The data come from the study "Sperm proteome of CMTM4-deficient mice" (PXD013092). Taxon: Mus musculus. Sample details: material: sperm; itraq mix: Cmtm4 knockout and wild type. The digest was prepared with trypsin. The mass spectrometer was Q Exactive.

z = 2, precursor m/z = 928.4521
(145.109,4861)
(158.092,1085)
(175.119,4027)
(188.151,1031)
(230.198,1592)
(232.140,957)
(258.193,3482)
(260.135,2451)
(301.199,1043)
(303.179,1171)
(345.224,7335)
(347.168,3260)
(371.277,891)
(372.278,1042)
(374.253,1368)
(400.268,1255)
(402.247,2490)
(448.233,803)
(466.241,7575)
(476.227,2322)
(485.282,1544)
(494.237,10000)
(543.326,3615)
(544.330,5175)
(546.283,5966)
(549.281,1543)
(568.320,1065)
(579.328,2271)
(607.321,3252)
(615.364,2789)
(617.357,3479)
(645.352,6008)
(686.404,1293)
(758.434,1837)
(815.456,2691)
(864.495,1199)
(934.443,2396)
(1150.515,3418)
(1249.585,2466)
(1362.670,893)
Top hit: [iTRAQ4plex]-DSFIVSEGANTMDIGR (0.99)
Modified residues: an iTRAQ 4-plex tag on the N-terminus
Chemical formula: C75[13C]3H126N21[15N]O28S
Calculated monoisotopic mass: 1854.8904 Da
Mass error: -0.4 ppm
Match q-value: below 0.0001
Protein: 2-hydroxyacyl-CoA lyase 1 (Hacl1, Q9QXE0)
Position in protein: 394-409
Observed mass: 1854.890 Da
Residues whose order the peaks leave open: S6-E7, G8-D13
Explained peaks:
494.237  b3
466.241  a3
345.224  y3
145.109  tag ion
175.119  y1
1150.515  y11
347.168  b2
607.321  b4
1249.585  y12
260.135  b1
934.443  y9
476.227  b3-H2O
579.328  a4
158.092  y1-NH3
232.140  y2
1362.670  y13